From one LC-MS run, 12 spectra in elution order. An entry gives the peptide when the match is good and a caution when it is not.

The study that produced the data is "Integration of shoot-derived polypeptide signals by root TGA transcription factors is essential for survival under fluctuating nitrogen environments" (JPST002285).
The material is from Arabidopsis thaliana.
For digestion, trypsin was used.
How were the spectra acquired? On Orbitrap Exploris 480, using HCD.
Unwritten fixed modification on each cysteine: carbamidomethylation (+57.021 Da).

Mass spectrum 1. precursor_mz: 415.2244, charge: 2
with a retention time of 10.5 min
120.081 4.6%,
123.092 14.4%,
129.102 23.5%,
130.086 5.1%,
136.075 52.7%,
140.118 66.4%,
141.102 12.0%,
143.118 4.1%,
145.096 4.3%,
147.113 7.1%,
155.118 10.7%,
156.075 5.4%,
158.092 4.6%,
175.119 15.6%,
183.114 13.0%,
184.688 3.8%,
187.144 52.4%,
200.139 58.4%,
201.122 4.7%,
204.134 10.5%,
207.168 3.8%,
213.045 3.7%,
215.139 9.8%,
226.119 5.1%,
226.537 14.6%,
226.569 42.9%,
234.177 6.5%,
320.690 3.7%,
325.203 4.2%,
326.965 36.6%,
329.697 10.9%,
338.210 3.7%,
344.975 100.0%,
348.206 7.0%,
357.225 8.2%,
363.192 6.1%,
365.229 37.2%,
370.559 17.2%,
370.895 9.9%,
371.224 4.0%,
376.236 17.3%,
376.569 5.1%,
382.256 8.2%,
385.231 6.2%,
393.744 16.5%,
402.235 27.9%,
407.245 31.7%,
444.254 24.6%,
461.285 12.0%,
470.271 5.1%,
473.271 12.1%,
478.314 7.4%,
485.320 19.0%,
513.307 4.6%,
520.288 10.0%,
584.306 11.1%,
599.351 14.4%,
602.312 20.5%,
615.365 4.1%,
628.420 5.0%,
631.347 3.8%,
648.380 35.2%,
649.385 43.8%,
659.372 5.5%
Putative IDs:
- NIEAPTGK: 0.90
Fragment assignments:
147.11	y1
204.13	y2
402.24	y4
473.27	y5
602.31	y6
129.10	y1-H2O
130.09	y1-NH3
584.31	y6-H2O
200.14	a2

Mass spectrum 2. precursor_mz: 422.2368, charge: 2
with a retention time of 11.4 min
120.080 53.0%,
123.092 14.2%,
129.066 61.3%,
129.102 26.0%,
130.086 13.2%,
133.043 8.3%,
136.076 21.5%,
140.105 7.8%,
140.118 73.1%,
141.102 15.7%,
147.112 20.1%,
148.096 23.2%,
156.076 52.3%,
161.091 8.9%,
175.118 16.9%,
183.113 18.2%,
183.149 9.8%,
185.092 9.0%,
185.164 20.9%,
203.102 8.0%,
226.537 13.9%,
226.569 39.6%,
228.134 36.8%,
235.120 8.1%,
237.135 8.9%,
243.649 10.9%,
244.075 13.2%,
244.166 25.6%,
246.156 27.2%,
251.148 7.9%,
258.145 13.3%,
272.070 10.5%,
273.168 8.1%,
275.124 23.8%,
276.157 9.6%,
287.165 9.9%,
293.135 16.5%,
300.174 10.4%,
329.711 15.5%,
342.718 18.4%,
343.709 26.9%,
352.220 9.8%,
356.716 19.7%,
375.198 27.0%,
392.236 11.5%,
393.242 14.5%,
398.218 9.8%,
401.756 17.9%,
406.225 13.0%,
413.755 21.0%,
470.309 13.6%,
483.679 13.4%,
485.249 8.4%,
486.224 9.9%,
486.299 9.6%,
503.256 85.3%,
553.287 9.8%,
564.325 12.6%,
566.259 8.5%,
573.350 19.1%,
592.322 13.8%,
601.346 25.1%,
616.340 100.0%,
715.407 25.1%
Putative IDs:
- GAVLQEAR: 0.99
Fragment assignments:
175.12	y1
246.16	y2
375.20	y3
503.26	y4
616.34	y5
715.41	y6
129.07	b2
228.13	b3
485.25	y4-H2O

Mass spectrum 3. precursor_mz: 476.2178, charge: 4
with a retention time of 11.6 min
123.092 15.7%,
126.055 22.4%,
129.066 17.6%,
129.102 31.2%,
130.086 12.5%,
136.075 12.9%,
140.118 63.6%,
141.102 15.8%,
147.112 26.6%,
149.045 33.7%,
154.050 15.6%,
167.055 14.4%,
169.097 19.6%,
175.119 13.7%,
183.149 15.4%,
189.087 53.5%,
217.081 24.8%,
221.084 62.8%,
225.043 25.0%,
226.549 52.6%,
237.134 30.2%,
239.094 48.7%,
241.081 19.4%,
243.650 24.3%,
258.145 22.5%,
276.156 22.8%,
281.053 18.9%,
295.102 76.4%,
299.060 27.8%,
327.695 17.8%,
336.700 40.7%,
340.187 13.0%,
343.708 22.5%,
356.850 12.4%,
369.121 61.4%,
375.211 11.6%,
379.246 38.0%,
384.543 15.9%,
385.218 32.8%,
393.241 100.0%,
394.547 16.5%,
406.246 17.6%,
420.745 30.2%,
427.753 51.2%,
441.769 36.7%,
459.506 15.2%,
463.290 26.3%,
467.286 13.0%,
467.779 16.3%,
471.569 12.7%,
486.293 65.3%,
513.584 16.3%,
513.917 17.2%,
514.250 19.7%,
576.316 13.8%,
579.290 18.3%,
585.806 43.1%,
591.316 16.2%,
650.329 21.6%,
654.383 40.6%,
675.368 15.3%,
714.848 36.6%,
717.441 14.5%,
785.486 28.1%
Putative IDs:
- SEEQEEGSYRKPSYGR: 0.90
Fragment assignments:
175.12	y1
579.29	y5
585.81	y10++
650.33	y11++
714.85	y12++
217.08	b2
189.09	a2
136.08	imm. Y

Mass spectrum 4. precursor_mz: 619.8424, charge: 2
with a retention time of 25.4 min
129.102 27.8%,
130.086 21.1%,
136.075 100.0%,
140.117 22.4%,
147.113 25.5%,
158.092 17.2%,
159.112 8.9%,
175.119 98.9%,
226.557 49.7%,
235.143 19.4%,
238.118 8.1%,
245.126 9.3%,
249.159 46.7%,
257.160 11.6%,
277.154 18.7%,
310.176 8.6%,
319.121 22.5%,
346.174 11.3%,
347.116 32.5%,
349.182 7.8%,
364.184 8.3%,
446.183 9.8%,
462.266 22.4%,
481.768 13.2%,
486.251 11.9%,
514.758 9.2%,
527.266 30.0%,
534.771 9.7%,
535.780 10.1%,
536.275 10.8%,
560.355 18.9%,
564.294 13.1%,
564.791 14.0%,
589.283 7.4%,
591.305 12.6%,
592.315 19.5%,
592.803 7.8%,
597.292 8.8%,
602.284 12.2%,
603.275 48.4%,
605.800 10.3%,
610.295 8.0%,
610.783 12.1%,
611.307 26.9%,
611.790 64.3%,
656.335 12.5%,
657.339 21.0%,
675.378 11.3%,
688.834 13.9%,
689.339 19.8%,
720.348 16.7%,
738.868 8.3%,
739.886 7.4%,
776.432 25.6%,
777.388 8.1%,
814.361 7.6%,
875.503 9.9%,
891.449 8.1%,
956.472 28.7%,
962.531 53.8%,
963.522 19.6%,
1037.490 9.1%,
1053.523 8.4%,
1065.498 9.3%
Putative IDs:
- YLSVTDGTVKR: 0.99
Fragment assignments:
175.12	y1
560.36	y5
675.38	y6
776.43	y7
875.50	y8
962.53	y9
481.77	y9++
277.15	b2
364.18	b3
564.29	b5
158.09	y1-NH3
346.17	b3-H2O
249.16	a2
136.08	imm. Y

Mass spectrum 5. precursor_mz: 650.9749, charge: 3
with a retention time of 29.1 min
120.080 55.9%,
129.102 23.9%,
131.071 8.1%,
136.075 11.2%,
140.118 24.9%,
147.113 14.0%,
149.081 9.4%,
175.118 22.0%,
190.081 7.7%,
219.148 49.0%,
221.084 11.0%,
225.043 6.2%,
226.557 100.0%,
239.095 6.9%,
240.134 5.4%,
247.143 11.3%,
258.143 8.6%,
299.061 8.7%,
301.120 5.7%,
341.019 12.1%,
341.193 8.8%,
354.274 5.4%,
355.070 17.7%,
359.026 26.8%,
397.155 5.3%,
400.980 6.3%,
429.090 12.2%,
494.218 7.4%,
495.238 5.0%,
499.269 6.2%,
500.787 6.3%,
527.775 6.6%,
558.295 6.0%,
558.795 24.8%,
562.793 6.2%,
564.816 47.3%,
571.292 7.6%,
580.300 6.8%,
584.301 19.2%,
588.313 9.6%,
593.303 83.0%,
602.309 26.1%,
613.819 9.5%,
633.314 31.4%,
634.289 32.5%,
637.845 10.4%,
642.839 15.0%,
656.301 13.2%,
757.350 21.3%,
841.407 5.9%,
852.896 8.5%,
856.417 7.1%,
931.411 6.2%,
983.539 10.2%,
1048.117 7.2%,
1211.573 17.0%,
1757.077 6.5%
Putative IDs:
- FVYDKSPEEVTGEEHGK: 0.90
Fragment assignments:
147.11	y1
341.19	y3
656.30	y6
757.35	y7
856.42	y8
852.90	y15++
247.14	b2
129.10	y1-H2O
219.15	a2
240.13	internal VTG-H2O
258.14	internal VTG
120.08	imm. F
136.08	imm. Y

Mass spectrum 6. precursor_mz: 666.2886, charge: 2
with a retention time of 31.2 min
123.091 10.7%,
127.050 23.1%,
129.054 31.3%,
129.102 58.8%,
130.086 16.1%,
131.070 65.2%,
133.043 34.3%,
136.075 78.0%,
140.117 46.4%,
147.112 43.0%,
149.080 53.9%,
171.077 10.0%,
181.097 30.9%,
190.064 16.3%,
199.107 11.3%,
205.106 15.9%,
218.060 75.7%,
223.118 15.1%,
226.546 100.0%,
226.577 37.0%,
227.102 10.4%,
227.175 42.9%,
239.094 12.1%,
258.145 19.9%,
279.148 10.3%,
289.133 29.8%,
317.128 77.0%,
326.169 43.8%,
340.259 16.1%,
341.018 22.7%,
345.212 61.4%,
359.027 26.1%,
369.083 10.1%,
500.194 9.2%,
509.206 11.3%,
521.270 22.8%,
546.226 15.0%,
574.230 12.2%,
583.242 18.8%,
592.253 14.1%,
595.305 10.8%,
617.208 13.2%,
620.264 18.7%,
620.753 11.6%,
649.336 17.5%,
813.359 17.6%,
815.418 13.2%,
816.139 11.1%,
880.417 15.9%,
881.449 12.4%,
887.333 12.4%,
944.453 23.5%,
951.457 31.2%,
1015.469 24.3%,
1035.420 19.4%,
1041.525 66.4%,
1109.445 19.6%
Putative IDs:
- CGVAM[+15.9949]MASYPTK: 0.55
- CGVAMM[+15.9949]ASYPTK: 0.35
Fragment assignments for the first candidate:
147.11	y1
345.21	y3
595.31	y5
1015.47	y9
218.06	b2
317.13	b3
129.10	y1-H2O
130.09	y1-NH3
880.42	y8-CH4SO
951.46	y9-CH4SO
133.04	a1
190.06	a2
289.13	a3
136.08	imm. Y

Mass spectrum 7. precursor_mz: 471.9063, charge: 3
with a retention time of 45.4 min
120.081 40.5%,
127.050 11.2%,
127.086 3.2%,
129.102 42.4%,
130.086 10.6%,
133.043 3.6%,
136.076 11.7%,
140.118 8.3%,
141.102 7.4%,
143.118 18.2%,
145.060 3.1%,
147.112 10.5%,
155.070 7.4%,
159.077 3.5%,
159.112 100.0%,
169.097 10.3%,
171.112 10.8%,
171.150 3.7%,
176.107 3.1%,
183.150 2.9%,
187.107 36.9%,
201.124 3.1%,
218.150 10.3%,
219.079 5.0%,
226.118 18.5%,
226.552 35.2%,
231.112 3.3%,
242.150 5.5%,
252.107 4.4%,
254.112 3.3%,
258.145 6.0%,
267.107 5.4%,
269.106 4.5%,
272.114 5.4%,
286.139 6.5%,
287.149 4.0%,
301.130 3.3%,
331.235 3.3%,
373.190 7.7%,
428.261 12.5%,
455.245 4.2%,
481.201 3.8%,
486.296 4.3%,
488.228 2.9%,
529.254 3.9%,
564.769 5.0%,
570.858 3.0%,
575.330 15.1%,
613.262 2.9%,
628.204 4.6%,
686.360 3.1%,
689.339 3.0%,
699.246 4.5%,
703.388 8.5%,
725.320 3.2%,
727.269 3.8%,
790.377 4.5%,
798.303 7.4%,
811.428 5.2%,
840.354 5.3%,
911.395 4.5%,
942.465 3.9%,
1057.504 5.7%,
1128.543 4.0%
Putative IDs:
- SVVADMDEHVLKA: 0.99
Fragment assignments:
218.15	y2
331.24	y3
811.43	y7
942.47	y8
1057.50	y9
529.25	y9++
1128.54	y10
564.77	y10++
187.11	b2
201.12	y2-NH3
169.10	b2-H2O
159.11	a2
286.14	internal VAD

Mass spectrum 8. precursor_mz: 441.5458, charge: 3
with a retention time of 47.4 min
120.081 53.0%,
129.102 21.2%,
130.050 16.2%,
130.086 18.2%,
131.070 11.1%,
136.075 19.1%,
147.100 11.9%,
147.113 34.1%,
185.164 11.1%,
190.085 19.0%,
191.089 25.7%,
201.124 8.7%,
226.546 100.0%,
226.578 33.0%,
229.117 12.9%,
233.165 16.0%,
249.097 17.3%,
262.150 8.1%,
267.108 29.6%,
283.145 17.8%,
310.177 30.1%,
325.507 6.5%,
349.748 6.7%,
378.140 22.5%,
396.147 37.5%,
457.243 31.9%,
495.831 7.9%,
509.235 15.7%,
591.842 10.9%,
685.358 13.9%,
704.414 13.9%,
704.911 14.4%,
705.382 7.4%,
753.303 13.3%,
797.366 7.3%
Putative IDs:
- EHEIEDIFYK: 0.99
Fragment assignments:
147.11	y1
310.18	y2
457.24	y3
685.36	y5
267.11	b2
396.15	b3
509.24	b4
753.30	b6
129.10	y1-H2O
130.09	y1-NH3
797.37	y6-NH3
249.10	b2-H2O
378.14	b3-H2O
201.12	internal DI-CO
229.12	internal DI
120.08	imm. F
136.08	imm. Y

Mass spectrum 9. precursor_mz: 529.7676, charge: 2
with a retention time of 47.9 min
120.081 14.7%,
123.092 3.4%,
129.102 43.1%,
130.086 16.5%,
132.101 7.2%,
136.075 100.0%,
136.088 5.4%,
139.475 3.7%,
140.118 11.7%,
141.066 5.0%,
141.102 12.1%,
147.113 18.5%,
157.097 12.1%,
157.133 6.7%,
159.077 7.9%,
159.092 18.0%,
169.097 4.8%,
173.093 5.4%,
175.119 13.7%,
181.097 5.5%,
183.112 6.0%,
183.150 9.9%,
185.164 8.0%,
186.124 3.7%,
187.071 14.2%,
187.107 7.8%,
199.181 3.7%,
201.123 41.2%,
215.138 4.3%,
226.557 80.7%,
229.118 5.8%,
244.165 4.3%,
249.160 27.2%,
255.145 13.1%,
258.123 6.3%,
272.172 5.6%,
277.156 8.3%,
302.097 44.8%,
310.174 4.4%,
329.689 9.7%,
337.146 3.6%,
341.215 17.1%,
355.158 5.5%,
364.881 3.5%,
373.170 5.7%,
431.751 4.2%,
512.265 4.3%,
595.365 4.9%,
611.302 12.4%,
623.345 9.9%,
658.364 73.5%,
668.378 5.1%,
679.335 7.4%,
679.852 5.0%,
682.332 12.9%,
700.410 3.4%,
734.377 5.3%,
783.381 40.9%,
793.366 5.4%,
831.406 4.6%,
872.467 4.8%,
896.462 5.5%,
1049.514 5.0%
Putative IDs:
- ADDVPLSWR: 0.95
Fragment assignments:
175.12	y1
658.36	y5
329.69	y5++
872.47	y7
187.07	b2
302.10	b3
611.30	b6
159.08	a2
159.09	imm. W

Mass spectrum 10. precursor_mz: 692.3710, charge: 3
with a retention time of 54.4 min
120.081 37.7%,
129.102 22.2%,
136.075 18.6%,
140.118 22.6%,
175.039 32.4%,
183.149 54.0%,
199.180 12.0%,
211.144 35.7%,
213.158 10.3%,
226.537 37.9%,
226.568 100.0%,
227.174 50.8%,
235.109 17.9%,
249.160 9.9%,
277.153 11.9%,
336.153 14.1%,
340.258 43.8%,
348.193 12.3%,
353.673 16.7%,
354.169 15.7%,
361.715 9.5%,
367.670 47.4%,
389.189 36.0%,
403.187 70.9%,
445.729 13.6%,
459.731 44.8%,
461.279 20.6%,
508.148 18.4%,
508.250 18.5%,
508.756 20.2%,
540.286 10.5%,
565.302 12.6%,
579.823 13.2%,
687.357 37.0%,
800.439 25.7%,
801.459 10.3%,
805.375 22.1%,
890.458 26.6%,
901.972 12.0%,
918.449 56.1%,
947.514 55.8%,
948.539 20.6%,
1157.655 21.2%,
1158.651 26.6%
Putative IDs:
- GDGGGRPHALPIFLFAQGHK: 0.90
Fragment assignments:
540.29	y5
687.36	y6
800.44	y7
947.51	y8
1157.66	y10
367.67	b8++
805.38	b9
403.19	b9++
918.45	b10
459.73	b10++
508.25	b11++
129.10	y1-H2O
890.46	a10
120.08	imm. F
508.76	b11++ 13C
1158.65	y10 13C

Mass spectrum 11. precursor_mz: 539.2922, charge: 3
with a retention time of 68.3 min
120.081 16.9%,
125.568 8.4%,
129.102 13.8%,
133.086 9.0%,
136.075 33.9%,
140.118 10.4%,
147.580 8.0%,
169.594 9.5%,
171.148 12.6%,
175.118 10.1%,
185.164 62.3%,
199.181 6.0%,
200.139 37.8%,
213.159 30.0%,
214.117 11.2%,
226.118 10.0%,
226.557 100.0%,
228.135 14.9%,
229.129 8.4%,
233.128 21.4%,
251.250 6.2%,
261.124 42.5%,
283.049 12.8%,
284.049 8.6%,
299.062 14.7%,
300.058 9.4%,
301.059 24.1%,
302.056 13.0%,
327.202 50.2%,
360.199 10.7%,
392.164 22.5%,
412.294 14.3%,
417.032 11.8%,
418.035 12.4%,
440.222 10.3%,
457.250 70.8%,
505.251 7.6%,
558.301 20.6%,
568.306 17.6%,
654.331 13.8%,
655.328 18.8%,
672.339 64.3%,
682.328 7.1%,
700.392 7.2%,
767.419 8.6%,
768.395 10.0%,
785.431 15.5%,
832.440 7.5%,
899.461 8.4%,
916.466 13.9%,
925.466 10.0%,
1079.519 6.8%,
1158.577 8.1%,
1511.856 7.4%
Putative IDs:
- IVNIPYMLNTPQGR: 0.99
Fragment assignments:
175.12	y1
360.20	y3
457.25	y4
229.13	y4++
558.30	y5
672.34	y6
785.43	y7
916.47	y8
1079.52	y9
213.16	b2
327.20	b3
440.22	y4-NH3
654.33	y6-H2O
767.42	y7-H2O
768.40	y7-NH3
1158.58	y10-H2O
185.16	a2
200.14	internal NI-CO
214.12	internal VN
226.12	internal PQ
228.14	internal NI
233.13	internal PY-CO
261.12	internal PY
392.16	internal PYM
136.08	imm. Y

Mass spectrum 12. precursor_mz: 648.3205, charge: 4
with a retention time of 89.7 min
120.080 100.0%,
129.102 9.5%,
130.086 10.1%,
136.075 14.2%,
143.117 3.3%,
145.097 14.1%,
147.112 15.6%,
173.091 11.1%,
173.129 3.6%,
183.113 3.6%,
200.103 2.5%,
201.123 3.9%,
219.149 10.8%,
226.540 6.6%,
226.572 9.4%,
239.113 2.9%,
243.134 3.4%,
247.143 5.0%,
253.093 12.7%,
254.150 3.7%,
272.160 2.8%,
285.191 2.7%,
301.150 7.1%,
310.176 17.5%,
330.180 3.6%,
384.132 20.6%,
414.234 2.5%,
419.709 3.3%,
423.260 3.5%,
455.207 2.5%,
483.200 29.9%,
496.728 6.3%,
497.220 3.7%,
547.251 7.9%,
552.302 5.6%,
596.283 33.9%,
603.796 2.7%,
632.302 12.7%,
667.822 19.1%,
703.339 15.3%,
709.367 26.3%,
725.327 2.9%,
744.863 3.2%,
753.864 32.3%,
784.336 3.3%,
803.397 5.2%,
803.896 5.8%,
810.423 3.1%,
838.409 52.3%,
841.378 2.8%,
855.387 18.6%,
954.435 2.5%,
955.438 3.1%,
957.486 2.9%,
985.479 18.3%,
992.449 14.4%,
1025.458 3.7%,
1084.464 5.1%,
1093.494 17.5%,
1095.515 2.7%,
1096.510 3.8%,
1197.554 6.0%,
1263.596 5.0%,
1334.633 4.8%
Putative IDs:
- DHMVLLEFVTAAGITHGMDELYK: 0.99
Fragment assignments:
147.11	y1
310.18	y2
423.26	y3
552.30	y4
855.39	y7
992.45	y8
496.73	y8++
1093.49	y9
547.25	y9++
603.80	y10++
1263.60	y11
632.30	y11++
1334.63	y12
667.82	y12++
703.34	y13++
753.86	y14++
803.40	y15++
253.09	b2
384.13	b3
483.20	b4
596.28	b5
709.37	b6
838.41	b7
419.71	b7++
985.48	b8
129.10	y1-H2O
130.09	y1-NH3
744.86	y14-H2O++
455.21	a4
957.49	a8
145.10	internal TA-CO
173.09	internal TA
173.13	internal VT-CO
183.11	internal VT-H2O
200.10	internal AAG
201.12	internal VT
219.15	internal FV-CO
239.11	internal TH
243.13	internal LE
247.14	internal FV
254.15	internal VTA-H2O
272.16	internal VTA
301.15	internal TAAG
120.08	imm. F
136.08	imm. Y
803.90	y15++ 13C